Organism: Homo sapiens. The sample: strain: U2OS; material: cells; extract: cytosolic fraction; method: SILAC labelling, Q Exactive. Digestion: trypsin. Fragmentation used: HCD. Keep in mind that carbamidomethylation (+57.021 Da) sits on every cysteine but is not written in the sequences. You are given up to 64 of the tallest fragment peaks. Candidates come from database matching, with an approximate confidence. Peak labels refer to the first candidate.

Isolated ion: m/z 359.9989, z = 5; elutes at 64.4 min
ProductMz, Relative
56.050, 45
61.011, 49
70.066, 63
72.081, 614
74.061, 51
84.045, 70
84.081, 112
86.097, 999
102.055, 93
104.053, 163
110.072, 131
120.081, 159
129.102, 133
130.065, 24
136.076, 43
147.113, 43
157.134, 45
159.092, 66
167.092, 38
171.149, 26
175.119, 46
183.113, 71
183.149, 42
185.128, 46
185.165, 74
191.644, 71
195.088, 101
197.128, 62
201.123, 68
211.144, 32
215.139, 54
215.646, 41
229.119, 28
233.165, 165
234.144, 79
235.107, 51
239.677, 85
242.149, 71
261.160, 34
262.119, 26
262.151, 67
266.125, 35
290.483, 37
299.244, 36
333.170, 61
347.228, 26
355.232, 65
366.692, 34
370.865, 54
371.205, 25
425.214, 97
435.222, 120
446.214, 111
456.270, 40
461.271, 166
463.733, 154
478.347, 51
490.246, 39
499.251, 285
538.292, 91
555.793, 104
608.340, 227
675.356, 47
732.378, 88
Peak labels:
175.119 y(1)
262.151 y(2)
425.214 y(3)
538.292 y(4)
675.356 y(5)
732.378 y(6)
366.692 y(6)++
435.222 y(7)++
290.483 y(7)+++
463.733 y(8)++
499.251 y(9)++
333.170 y(9)+++
555.793 y(10)++
370.865 y(10)+++
490.246 y(9)-H2O++
157.134 internal-LA-CO
167.092 internal-GH-CO
185.128 internal-LA
195.088 internal-GH
201.123 internal-VE-CO
229.119 internal-VE
242.149 internal-LAG
266.125 internal-AGH
72.081 V immonium
84.045 E-H2O immonium
84.081 K-NH3 immonium
86.097 L/I immonium
102.055 E immonium
104.053 M immonium
110.072 H immonium
136.076 Y immonium
Best match: MKVVEVLAGHGHLYSR
Estimated confidence: confident
Modifications: none
Calculated monoisotopic mass: 1794.9563 Da
Precursor mass error: +1.0 ppm
Intensity explained: 63%
Backbone bonds with an ion: 10 of 15
Protein: Fatty acid synthase (FASN, P49327)
Residues: 1240-1255
Taxon: Homo sapiens
Neutral mass: 1794.958 Da
Stretches of unproven order: M1-V6